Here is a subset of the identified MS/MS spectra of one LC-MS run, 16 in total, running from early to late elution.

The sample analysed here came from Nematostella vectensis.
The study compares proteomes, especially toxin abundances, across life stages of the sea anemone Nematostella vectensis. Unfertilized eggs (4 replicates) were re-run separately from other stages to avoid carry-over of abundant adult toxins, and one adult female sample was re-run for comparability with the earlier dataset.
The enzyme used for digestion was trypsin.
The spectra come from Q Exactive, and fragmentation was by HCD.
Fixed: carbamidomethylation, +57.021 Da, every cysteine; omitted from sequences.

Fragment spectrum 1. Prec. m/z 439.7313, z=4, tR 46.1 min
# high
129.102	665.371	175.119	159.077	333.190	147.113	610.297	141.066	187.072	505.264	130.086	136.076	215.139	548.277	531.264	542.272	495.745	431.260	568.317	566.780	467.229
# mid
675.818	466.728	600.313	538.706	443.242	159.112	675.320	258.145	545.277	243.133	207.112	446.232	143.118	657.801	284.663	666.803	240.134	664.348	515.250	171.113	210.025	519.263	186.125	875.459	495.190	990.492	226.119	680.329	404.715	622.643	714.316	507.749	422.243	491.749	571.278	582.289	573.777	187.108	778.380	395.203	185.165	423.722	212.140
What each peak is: 129.102 y1-H2O | 130.086 y1-NH3 | 136.076 immonium Y | 147.113 y1 | 215.139 a2 | 243.133 b2 | 284.663 y5++ | 333.190 y6++ | 431.260 y4 | 443.242 y12+++ | 505.264 y14+++ | 507.749 y9++ | 519.263 int. PHGNI | 548.277 y15+++ | 568.317 y5 | 600.313 y11++ | 665.371 y6
Best match: IEADKGKDAYPHGNIK (99%)
Mass error: +0.5 ppm

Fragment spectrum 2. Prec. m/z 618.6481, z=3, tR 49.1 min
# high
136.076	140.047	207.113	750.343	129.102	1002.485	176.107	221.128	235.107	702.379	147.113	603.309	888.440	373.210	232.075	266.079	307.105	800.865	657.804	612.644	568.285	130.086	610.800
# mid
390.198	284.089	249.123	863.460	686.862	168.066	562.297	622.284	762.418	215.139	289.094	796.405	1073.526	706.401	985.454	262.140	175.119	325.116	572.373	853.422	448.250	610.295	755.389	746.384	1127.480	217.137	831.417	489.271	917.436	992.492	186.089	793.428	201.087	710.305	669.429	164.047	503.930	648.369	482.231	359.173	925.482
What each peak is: 175.119 y1 | 232.075 b2 | 390.198 b7-H2O++ | 448.250 y4 | 503.930 y14+++ | 612.644 p-H2O+++ | 648.369 y6 | 686.862 y13++ | 746.384 y14-H2O++ | 755.389 y14++ | 762.418 y7 | 863.460 y8
Best match: ACIHTLTGHTNTVSSVR (90%)
Mass error: +0.6 ppm

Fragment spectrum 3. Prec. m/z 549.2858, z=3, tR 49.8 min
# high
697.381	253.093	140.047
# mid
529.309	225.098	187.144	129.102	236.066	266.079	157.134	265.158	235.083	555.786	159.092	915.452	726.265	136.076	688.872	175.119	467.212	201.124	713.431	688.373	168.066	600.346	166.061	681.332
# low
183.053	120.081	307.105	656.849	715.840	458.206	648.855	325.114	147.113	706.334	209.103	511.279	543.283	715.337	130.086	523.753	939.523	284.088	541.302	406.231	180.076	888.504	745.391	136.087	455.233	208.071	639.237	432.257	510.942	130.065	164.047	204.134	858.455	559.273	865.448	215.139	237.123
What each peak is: 175.119 y1 | 201.124 int. IS | 225.098 a2 | 235.083 b2-H2O | 253.093 b2 | 265.158 y5++ | 432.257 y4 | 455.233 int. PSRN | 458.206 b8-H2O++ | 467.212 b8++ | 510.942 y14+++ | 511.279 y14+++ isotope | 523.753 b9++ | 529.309 y5 | 543.283 p-H2O+++ | 559.273 b10++ | 600.346 y6 | 648.855 y12++ | 681.332 int. PSRNPE | 688.373 y13-H2O++ | 688.872 y13-NH3++ | 697.381 y13++ | 713.431 y7 | 939.523 y9
Best match: DHPSRNPELAPGISR (99%)
Mass error: +1.4 ppm

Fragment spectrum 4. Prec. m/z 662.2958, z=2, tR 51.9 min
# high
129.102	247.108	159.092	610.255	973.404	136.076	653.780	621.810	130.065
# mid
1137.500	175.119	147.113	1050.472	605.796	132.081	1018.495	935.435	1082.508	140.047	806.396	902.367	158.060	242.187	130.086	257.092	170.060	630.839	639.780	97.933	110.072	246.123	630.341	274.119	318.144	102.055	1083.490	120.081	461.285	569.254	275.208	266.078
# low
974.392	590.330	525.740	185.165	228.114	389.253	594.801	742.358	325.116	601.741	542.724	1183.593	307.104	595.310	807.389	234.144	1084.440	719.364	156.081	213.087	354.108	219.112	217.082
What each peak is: 102.055 immonium E | 129.102 y1-H2O | 130.086 y1-NH3 | 147.113 y1 | 159.092 immonium W | 246.123 a2 | 274.119 b2 | 275.208 y2 | 461.285 y3 | 525.740 y8++ | 569.254 y9++ | 590.330 y4 | 653.780 p-NH3++ | 719.364 y5 | 806.396 y6 | 935.435 y7 | 1050.472 y8 | 1137.500 y9
Best match: WSDESEEWKK (99%)
Mass error: -0.6 ppm

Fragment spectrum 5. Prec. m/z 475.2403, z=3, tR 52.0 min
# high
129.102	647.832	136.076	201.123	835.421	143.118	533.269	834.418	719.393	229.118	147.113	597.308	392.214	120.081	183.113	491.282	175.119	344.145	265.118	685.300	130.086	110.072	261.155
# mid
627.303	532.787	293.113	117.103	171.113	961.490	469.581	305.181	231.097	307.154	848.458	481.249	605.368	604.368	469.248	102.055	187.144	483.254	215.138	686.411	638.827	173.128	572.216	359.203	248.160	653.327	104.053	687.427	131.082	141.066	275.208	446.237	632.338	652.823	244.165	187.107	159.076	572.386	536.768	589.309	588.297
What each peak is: 102.055 immonium E | 110.072 immonium H | 120.081 immonium F | 129.102 y1-H2O | 130.086 y1-NH3 | 136.076 immonium Y | 143.118 a2 | 147.113 y1 | 171.113 b2 | 275.208 y2 | 481.249 y7++ | 536.768 y8-H2O++ | 627.303 y9++ | 961.490 y7
Best match: AVYEFCEHLKK (90%)
Mass error: +1.8 ppm
Probably mixed in: IDDIVSGTK (2+), giving 229.118 b2 | 248.160 y2 | 305.181 y3 | 344.145 b3 | 392.214 y4 | 491.282 y5 | 604.368 y6 | 719.393 y7 | 834.418 y8

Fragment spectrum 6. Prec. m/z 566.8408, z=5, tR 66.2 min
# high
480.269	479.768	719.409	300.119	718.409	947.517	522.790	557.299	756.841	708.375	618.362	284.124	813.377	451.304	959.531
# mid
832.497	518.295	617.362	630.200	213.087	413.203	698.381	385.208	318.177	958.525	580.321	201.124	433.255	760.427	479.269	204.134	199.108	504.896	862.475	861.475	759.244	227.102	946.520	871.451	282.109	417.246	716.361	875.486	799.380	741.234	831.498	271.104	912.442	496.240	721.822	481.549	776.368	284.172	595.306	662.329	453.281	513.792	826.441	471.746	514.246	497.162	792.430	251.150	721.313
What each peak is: 271.104 y2 | 497.162 y4-H2O | 504.896 b14+++ | 630.200 y5 | 741.234 y6-H2O | 756.841 b14++ | 759.244 y6 | 813.377 b15++
Best match: DGNHSLFHNPHANALPEGYEDEDDH (90%)
Mass error: +0.9 ppm
Probably mixed in: RYIFQYQSDVIHK (3+), giving 284.172 y2 | 433.255 b3 | 580.321 b4 | 698.381 y6 | 826.441 y7 | 871.451 b6

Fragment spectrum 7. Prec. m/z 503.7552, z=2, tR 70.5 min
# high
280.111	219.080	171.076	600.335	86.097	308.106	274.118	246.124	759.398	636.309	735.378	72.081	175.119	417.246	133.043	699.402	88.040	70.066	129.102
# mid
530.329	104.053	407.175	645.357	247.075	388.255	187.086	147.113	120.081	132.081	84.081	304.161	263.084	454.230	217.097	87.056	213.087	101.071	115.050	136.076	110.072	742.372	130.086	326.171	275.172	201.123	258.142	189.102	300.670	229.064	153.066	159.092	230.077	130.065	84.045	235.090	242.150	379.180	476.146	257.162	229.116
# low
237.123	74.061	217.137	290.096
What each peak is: 70.066 immonium P | 72.081 immonium V | 84.045 immonium Q-NH3 | 84.081 immonium K-NH3 | 86.097 immonium L/I | 88.040 immonium D | 101.071 immonium Q | 120.081 immonium F | 129.102 y1-H2O | 130.086 y1-NH3 | 133.043 a1 | 147.113 y1 | 257.162 y2-H2O | 258.142 y2-NH3 | 275.172 y2 | 280.111 a2 | 290.096 b2-H2O | 300.670 y5++ | 308.106 b2 | 326.171 int. PDL | 379.180 a3 | 388.255 y3 | 407.175 b3 | 454.230 int. PDLQ | 600.335 y5 | 699.402 y6
Best match: CFVPDLQK (99%)
Mass error: +0.5 ppm
Probably mixed in: DMNDIIER (2+), giving 175.119 y1 | 247.075 b2 | 304.161 y2 | 417.246 y3 | 476.146 b4 | 530.329 y4 | 645.357 y5 | 759.398 y6

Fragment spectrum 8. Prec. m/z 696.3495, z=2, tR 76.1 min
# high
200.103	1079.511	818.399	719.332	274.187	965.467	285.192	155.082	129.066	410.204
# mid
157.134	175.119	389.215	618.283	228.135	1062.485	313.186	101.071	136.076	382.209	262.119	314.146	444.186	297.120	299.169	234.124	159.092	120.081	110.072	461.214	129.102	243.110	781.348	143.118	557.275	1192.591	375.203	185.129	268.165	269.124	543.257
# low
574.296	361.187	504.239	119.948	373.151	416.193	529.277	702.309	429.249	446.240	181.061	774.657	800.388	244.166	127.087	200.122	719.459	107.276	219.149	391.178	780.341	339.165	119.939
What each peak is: 101.071 a2 | 120.081 immonium F | 129.066 b2 | 157.134 int. AI-CO | 175.119 y1 | 185.129 int. AI | 200.103 b3 | 228.135 int. IN | 234.124 int. NF-CO | 262.119 int. NF | 274.187 y2 | 285.192 a4 | 299.169 int. AIN | 313.186 b4 | 361.187 int. NFV | 375.203 int. INF | 389.215 y3 | 410.204 b5-NH3 | 446.240 int. AINF | 504.239 y4 | 557.275 b6-NH3 | 574.296 b6 | 618.283 y5 | 702.309 y6-NH3 | 719.332 y6 | 800.388 y7-H2O | 818.399 y7 | 965.467 y8 | 1062.485 y9-NH3 | 1079.511 y9 | 1192.591 y10
Best match: GAAINFVTNDDVR (99%)
Mass error: +0.3 ppm

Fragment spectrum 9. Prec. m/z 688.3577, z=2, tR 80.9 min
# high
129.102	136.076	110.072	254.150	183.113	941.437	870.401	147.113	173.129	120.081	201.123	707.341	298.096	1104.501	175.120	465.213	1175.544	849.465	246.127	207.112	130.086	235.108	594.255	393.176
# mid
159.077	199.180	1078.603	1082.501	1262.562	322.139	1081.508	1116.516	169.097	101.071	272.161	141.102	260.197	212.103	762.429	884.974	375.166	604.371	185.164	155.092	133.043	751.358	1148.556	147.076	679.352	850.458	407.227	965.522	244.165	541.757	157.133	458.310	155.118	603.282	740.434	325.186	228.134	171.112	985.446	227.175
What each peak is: 110.072 immonium H | 129.102 y1-H2O | 130.086 y1-NH3 | 133.043 immonium C(cam) | 136.076 immonium Y | 147.113 y1 | 260.197 y2 | 298.096 b2 | 393.176 b3-H2O | 679.352 p-H2O++ | 965.522 y9 | 1078.603 y10 | 1116.516 b10
Best match: HCILDVSGYAIK (90%)
Mass error: +3.1 ppm

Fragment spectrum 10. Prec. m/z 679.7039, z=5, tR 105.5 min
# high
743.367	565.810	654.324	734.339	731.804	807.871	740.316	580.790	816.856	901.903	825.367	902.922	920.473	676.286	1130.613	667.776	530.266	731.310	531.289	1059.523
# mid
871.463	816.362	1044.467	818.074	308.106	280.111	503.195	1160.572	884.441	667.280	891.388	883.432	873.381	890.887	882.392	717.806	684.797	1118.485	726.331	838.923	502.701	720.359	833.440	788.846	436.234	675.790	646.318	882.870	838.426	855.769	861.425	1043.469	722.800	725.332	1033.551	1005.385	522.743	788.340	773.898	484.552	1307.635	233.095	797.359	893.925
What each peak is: 280.111 int. FC-CO | 308.106 int. FC | 436.234 y7++ | 502.701 b9-H2O++ | 503.195 b9-NH3++ | 530.266 y9++ | 531.289 y4 | 580.790 y10++ | 646.318 y5 | 654.324 y11++ | 667.280 b12-H2O++ | 667.776 b12-NH3++ | 676.286 b12++ | 725.332 y12-H2O++ | 731.310 b13-H2O++ | 731.804 b13-NH3++ | 734.339 y12++ | 740.316 b13++ | 743.367 y6 | 788.340 b14-NH3++ | 788.846 b14-NH3++ isotope | 807.871 y13++ | 816.362 b15-H2O++ | 816.856 b15-NH3++ | 825.367 b15++ | 871.463 y7 | 890.887 b16++ | 891.388 b16++ isotope | 901.903 y15++ | 1005.385 b9-NH3 | 1059.523 y9 | 1160.572 y10 | 1307.635 y11
Best match: QGSSHDWSHITDQIGMFCFTGMKPDQVER (90%)
Mass error: -3.9 ppm

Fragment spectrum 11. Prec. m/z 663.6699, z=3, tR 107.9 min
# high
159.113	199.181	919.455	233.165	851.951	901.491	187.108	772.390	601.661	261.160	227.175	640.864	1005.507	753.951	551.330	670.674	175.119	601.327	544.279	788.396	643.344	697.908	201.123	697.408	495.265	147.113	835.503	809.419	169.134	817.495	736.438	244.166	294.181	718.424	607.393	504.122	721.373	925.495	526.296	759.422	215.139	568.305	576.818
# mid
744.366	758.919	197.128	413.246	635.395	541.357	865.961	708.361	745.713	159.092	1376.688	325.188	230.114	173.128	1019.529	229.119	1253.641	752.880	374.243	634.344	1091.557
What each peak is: 147.113 y1 | 199.181 a2 | 227.175 b2 | 294.181 y2 | 544.279 y4 | 643.344 y5 | 772.390 y6 | 919.455 y7
Best match: IISAASEGGANVFEVSYFK (90%)
Mass error: -0.6 ppm

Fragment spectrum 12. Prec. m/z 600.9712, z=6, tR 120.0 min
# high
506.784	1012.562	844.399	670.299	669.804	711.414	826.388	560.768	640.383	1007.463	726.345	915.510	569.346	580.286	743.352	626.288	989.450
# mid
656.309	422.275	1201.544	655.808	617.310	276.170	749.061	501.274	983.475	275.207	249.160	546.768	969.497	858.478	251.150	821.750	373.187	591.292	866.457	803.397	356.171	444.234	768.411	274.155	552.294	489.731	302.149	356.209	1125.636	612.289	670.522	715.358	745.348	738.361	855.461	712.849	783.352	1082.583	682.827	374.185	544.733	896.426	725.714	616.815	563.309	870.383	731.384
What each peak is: 251.150 int. IH | 275.207 y2 | 276.170 int. FK | 302.149 int. PGF | 356.171 int. FAH | 356.209 y6++ | 373.187 int. PGFA | 422.275 y3 | 506.784 y9++ | 560.768 b9-H2O++ | 569.346 y4 | 580.286 b5-H2O | 591.292 int. PGFAAF | 640.383 y5 | 669.804 b11-H2O++ | 711.414 y6 | 743.352 b6-H2O | 749.061 y20+++ | 821.750 y22+++ | 844.399 b7-H2O | 858.478 y7 | 915.510 y8 | 1007.463 b8-H2O | 1012.562 y9 | 1125.636 y10
Best match: ELFAHYTYLSMAAHFGRDDIHLPGFAAFFKK (90%)
Mass error: +0.6 ppm

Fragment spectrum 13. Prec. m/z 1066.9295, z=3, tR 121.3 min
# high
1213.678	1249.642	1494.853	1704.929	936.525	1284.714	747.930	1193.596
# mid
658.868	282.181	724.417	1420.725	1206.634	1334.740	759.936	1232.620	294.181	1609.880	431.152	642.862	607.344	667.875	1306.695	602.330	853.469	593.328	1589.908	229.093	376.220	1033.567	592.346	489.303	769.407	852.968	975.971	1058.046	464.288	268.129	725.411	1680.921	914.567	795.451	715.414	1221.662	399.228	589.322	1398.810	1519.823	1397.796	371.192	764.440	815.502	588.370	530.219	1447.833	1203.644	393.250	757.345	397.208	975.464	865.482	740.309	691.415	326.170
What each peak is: 282.181 int. PIA | 326.170 int. DPI | 371.192 int. LAAD | 376.220 y4 | 397.208 int. ADPI | 489.303 y5 | 588.370 y6 | 602.330 b13-H2O++ | 607.344 y12++ | 642.862 y13++ | 658.868 b14-H2O++ | 667.875 b14++ | 715.414 b15-H2O++ | 724.417 b15++ | 747.930 y15++ | 759.936 b16++ | 764.440 b8 | 795.451 b17++ | 815.502 y8 | 852.968 b18++ | 853.469 b18++ isotope | 865.482 b9 | 914.567 y9 | 936.525 b10 | 1033.567 b11 | 1203.644 b13-H2O | 1213.678 y12 | 1221.662 b13 | 1284.714 y13 | 1334.740 b14 | 1397.796 y14 | 1398.810 y14 isotope | 1447.833 b15 | 1494.853 y15 | 1589.908 b17 | 1609.880 y16 | 1680.921 y17 | 1704.929 b18
Best match: GRPLPSGVTAPSTILAADPIAPSDVNLVISAAK (99%)
Mass error: +0.2 ppm

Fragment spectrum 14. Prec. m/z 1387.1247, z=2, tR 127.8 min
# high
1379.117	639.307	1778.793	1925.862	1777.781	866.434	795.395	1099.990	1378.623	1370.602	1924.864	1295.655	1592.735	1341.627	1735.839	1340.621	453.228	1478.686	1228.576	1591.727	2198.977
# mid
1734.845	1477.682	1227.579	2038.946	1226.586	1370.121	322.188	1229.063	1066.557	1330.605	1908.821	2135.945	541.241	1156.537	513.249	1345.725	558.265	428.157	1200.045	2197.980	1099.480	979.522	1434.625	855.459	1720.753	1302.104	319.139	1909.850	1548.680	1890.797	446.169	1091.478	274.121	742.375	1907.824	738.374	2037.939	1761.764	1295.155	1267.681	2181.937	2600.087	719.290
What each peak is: 319.139 b3 | 322.188 y2 | 446.169 b5-NH3 | 453.228 y3 | 558.265 b6-H2O | 639.307 y4 | 719.290 b7-NH3 | 738.374 y5 | 795.395 y6 | 866.434 y7 | 979.522 y8 | 1066.557 y9 | 1099.480 y18++ | 1226.586 y10 | 1227.579 y10 isotope | 1228.576 y10 2nd isotope | 1340.621 y11 | 1341.627 y11 isotope | 1378.623 p-NH3++ | 1379.117 p-NH3++ isotope | 1477.682 y12 | 1478.686 y12 isotope | 1591.727 y13 | 1592.735 y13 isotope | 1720.753 y14 | 1777.781 y15 | 1778.793 y15 isotope | 1890.797 b17-NH3 | 1907.824 b17 | 1908.821 b17 isotope | 1924.864 y16 | 1925.862 y16 isotope | 2037.939 y17 | 2038.946 y17 isotope | 2197.980 y18 | 2198.977 y18 isotope
Best match: NGFGSICIFGENHNCSIAGVWMFR (99%)
Mass error: -0.4 ppm

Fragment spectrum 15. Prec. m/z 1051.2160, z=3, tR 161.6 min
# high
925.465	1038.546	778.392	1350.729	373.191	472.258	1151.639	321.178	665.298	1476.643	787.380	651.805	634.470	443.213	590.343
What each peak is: 321.178 y3 | 373.191 b3 | 472.258 b4 | 778.392 y7 | 925.465 y8 | 1038.546 y9 | 1151.639 y10 | 1350.729 y12
Best match: IVCVMGPVTDETSSLVIAQLLFLQSESSK (90%)
Mass error: +2.2 ppm

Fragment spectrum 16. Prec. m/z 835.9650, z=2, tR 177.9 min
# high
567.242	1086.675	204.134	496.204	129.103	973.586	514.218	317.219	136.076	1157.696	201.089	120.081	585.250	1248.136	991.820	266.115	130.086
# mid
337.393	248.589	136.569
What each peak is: 129.103 y1-H2O | 130.086 y1-NH3 | 201.089 int. AE | 204.134 y2 | 266.115 b3-H2O | 317.219 y3 | 496.204 b5-H2O | 514.218 b5 | 567.242 b6-H2O | 585.250 b6 | 973.586 y9 | 1086.675 y10 | 1157.696 y11
Best match: [-17.0265]-QTAETALSLLETLLGK (90%)
Mass error: +1.0 ppm